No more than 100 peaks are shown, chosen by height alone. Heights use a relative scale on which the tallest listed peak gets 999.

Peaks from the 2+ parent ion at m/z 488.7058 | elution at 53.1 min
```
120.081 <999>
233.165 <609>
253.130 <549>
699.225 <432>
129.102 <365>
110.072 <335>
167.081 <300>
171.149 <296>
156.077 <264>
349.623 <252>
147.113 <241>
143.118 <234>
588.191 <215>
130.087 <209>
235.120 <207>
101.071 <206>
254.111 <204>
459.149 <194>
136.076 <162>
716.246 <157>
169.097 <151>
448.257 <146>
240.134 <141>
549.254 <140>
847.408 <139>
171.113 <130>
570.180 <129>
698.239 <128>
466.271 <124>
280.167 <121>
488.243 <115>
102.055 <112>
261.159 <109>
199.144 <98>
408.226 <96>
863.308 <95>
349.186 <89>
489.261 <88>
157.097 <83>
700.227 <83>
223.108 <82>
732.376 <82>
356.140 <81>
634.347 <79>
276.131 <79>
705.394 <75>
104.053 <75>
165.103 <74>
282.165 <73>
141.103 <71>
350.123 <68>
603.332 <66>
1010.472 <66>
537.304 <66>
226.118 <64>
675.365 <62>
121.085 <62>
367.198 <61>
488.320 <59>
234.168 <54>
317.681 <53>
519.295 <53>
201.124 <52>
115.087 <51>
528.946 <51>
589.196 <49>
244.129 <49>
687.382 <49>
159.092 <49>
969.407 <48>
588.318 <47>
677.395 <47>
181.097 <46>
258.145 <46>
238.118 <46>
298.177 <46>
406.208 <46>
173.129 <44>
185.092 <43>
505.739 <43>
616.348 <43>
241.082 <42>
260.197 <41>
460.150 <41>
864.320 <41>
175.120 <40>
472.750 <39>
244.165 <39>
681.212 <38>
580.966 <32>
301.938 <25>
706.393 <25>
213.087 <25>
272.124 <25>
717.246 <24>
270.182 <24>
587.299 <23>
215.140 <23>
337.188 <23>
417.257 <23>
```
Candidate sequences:
* LFQECCPH - almost certain
Theoretical neutral mass: 975.3943 Da
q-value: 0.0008
From protein: Heterogeneous nuclear ribonucleoprotein K (Hnrnpk, P61979)
Protein positions: 180-187
Specificity: one end was not made by the enzyme
Residues whose order the peaks leave open: L1-F2
Fragment matches: 101.071 Q immonium; 102.055 E immonium; 110.072 H immonium; 120.081 F immonium; 121.085 F immonium M+1; 156.077 y1; 233.165 a2; 234.168 a2 M+1; 235.120 y2-18; 253.130 y2; 261.159 b2; 349.623 y6-18(2+); 350.123 y6-18(2+) M+1; 356.140 y3; 459.149 y4; 460.150 y4 M+1; 570.180 y5-18; 588.191 y5; 589.196 y5 M+1; 698.239 y6-18; 699.225 y6-17; 700.227 y6-17 M+1; 716.246 y6; 717.246 y6 M+1

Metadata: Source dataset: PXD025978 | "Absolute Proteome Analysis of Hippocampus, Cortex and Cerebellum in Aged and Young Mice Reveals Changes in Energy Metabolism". Sample origin: Mus musculus. Sample details: strain: C57BL/10J; extract: SDS lysate, MED FASP LysC and trypsin digest. Protease: trypsin. The peptide ions were fragmented by HCD; the mass spectrometer was Q Exactive HF.